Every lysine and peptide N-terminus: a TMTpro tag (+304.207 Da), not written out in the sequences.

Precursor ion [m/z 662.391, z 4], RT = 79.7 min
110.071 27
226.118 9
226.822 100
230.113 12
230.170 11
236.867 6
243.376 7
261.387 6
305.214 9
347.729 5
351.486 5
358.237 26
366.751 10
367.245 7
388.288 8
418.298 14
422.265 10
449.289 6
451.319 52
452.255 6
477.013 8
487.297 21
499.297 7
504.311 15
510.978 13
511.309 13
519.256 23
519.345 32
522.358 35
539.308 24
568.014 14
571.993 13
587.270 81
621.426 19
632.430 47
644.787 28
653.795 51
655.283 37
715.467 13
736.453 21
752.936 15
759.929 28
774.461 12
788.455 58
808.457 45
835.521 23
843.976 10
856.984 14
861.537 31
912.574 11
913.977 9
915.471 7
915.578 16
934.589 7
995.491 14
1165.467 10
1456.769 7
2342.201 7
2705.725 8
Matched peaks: none made
Peptide: not identified

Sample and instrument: The digest was prepared with trypsin. Instrument for these spectra: Orbitrap Fusion Lumos.